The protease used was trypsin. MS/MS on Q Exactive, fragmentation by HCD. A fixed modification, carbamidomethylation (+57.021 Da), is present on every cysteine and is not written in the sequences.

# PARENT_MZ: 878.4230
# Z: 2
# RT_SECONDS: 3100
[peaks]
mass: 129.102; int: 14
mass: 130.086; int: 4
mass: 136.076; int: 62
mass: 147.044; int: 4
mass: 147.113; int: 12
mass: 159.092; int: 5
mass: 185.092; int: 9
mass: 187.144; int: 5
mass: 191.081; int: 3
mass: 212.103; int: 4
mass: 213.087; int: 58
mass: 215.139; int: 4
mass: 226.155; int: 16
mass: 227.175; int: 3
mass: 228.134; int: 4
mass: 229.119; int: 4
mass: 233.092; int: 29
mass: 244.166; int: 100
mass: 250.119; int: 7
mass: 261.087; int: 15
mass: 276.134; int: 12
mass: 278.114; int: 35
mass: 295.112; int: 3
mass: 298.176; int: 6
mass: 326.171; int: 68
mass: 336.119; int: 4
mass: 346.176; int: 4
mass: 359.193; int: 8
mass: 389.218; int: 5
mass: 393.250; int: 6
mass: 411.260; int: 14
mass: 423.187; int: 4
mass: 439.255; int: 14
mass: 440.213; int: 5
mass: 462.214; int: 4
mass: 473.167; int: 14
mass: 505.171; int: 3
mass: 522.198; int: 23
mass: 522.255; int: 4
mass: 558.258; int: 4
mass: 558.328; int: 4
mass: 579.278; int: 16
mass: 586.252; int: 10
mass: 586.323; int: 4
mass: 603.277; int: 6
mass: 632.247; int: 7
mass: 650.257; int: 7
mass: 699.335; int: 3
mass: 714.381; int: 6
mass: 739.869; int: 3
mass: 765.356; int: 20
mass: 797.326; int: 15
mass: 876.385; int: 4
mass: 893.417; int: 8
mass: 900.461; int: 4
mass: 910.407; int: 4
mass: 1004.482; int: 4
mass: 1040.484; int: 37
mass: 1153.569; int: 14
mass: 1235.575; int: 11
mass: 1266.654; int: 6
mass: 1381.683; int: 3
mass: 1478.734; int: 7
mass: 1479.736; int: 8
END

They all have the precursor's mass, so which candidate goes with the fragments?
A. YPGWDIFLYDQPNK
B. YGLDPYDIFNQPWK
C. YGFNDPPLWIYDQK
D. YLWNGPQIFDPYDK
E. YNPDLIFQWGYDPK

E, peptide YNPDLIFQWGYDPK.

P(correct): 99%
Peaks accounted for: 244.166 is y2, 326.171 is PDL internal, 136.076 is imm. Y, 213.087 is PD internal, 1040.484 is y8, 278.114 is b2, 522.198 is WGYD internal, 765.356 is y6, 226.155 is y2-18, 579.278 is y5, 261.087 is b2-17, 129.102 is y1-18, 439.255 is PDLI internal, 473.167 is b4-17, 1153.569 is y9, 276.134 is FQ internal, 147.113 is y1, 586.252 is b5-17, 185.092 is PD-28 internal, 893.417 is y7, 359.193 is y3, 1479.736 is y12 isotope, 1478.734 is y12, 250.119 is a2, 1266.654 is y10, 714.381 is PDLIFQ internal, 603.277 is b5, 389.218 is IFQ internal, 440.213 is NPDL internal, 159.092 is imm. W, 522.255 is y4, 336.119 is GYD internal, 586.323 is PDLIF internal, 876.385 is y7-17, 212.103 is NP internal, 130.086 is y1-17, 462.214 is FQW internal, 229.119 is DL internal, 699.335 is b6-17, 1381.683 is y11, 739.869 is y12^2+, 227.175 is LI internal